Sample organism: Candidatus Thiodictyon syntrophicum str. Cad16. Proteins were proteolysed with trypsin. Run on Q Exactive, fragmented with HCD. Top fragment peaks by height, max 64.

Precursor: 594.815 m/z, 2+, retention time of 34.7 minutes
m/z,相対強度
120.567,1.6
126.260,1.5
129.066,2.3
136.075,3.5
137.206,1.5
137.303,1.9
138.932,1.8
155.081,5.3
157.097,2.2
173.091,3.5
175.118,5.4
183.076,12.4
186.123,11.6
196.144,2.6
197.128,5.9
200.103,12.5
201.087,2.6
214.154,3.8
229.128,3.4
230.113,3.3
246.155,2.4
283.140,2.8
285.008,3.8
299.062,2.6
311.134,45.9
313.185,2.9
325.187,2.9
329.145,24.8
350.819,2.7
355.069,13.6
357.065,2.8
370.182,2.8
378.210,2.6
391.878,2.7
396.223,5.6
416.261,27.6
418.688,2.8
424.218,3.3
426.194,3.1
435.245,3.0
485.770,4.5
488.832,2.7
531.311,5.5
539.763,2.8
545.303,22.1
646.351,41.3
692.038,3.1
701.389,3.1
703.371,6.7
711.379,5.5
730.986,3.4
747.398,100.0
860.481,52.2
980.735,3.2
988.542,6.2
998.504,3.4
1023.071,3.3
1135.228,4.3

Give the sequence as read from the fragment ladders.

The neutral mass of the precursor (m/z 594.815, 2+) is 1187.615 Da.

y ladder as read from the C-terminus, with water plus a proton (19.018) as the base:
y1 175.118: +156.100 = R
y2 246.155: +71.037 = A
y4 416.261: +170.106 = a mass that would fit A + V, or G + L/I
y5 545.303: +129.042 = E
y6 646.351: +101.048 = T
y7 747.398: +101.047 = T
y8 860.481: +113.083 = L/I
y9 988.542: +128.061 = Q
Interval from the last y ion to the full peptide (MH+): 200.08 = a mass that would fit A + E, or C + P

The b series goes from the N-terminus, and its starting value is a proton (1.007):
b2 201.087: +200.080 = a mass that would fit A + E, or C + P
b3 329.145: +128.058 = Q

That gives (200.080 Da)QLTTE(170.106 Da)AR; these steps do not settle the rest. L stands for leucine or isoleucine, which have the same mass.

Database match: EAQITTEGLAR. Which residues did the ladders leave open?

200.080: EA, 200.080 by calculation
170.106: GL, 170.106 by calculation
The whole peptide comes to 1187.615 Da, against 1187.615 measured.

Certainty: firm
Fragment annotation: {"173.091": "a2", "175.118": "y1", "183.076": "b2-H2O", "200.103": "internal AQ", "201.087": "b2", "229.128": "y2-NH3", "246.155": "y2", "311.134": "b3-H2O", "313.185": "internal AQI", "329.145": "b3", "416.261": "y4", "424.218": "b4-H2O", "485.770": "y9-H2O^2", "545.303": "y5", "646.351": "y6", "747.398": "y7", "860.481": "y8", "988.542": "y9"}